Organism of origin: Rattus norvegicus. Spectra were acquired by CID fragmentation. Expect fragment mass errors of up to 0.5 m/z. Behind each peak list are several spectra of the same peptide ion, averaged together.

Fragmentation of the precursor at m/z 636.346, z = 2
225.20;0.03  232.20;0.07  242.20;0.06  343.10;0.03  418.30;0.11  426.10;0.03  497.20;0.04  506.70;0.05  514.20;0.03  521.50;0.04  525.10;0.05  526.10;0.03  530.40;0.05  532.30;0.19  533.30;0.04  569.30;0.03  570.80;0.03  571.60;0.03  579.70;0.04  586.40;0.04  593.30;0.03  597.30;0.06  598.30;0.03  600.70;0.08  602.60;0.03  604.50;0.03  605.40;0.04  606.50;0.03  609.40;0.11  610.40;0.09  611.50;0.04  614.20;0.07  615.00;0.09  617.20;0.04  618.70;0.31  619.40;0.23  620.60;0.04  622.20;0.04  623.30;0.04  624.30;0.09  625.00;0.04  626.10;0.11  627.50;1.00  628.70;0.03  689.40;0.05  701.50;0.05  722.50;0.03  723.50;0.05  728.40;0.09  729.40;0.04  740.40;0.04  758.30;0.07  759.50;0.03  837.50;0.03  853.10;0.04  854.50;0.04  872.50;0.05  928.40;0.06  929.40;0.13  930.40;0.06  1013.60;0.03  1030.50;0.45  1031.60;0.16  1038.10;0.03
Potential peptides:
1. LQTGNLLNWGR (99%)
Modified residues: none; Elemental formula: C56H90N18O16; Theoretical neutral mass: 1270.6782 Da; Bonds covered: 6 of 10; Source protein: Glutamate--cysteine ligase regulatory subunit (Gclm, P48508); Location: 20-30; Residues the ladder does not order: L1-Q2, N5-L7, G10-R11
Peak assignments:
| m/z | ion |
|---|---|
| 225.20 | b2-NH3 |
| 232.20 | y2 |
| 242.20 | b2 |
| 418.30 | y3 |
| 497.20 | b5-NH3 |
| 532.30 | y4 |
| 533.30 | y4 isotope |
| 609.40 | b6-H2O |
| 627.50 | parent-H2O++ |
| 722.50 | b7-H2O |
| 723.50 | b7-NH3 |
| 837.50 | b8-NH3 |
| 854.50 | b8 |
| 872.50 | y7 |
| 929.40 | y8 |
| 930.40 | y8 isotope |
| 1013.60 | y9-NH3 |
| 1030.50 | y9 |
| 1031.60 | y9 isotope |